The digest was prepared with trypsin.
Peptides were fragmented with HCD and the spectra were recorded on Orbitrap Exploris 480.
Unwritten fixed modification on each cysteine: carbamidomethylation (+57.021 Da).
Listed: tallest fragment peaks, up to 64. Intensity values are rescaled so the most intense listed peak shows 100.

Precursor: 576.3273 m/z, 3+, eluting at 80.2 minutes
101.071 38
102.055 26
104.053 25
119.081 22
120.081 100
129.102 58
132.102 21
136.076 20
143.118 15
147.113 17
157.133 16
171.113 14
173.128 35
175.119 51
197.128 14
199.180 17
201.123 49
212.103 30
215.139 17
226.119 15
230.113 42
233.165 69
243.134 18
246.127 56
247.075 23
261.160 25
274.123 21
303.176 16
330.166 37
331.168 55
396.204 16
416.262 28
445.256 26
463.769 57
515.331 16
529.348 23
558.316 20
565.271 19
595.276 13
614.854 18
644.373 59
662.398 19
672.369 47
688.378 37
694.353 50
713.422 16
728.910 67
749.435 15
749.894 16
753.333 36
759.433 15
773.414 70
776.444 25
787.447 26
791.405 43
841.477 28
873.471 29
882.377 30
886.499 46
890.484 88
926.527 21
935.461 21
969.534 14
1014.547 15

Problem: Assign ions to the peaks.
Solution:
175.119: y1
303.176: y2
416.262: y3
529.348: y4
644.373: y5
773.414: y6
886.499: y7
749.435: y12 2+
230.113: b2
713.422: b6
841.477: b7
212.103: b2-H2O
101.071: imm(Q)
102.055: imm(E)

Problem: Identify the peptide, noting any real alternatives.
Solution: TQLKEIQIEDLLQR
Assignment confidence: very high, 99%